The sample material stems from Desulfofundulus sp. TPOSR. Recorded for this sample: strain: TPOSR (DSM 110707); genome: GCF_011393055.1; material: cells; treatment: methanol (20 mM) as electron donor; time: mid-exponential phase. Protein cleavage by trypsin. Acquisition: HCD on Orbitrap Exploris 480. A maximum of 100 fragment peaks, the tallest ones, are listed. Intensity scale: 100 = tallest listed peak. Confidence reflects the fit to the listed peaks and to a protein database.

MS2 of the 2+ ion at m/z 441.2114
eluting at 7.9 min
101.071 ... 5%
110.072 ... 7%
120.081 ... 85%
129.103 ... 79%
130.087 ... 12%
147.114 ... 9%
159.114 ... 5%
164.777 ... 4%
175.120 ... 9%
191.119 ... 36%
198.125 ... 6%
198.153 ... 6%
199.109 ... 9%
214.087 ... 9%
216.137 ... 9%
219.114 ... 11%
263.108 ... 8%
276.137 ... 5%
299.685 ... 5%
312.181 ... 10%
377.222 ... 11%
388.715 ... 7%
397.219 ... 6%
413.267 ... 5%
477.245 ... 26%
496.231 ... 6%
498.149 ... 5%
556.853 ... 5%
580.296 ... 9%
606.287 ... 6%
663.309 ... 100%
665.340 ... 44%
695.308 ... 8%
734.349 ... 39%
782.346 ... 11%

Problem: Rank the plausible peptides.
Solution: FAGMHYR (0.90)

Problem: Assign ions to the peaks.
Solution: 175.12 (y1+), 606.29 (y4+), 663.31 (y5+), 734.35 (y6+), 219.11 (b2+), 276.14 (b3+), 191.12 (a2+), 110.07 (immonium H), 120.08 (immonium F)

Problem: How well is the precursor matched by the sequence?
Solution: The m/z should be 441.2080 in theory, so the error is +7.8 ppm.

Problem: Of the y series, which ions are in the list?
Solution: y1, y4, y5 and y6.

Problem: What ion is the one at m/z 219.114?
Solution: The m/z 219.114 peak is b2+, meaning the first 2 residues (FA), charge 1+.

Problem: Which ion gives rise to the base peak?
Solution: Identity of m/z 663.309: y5+ - the last 5 residues (GMHYR), charge 1+.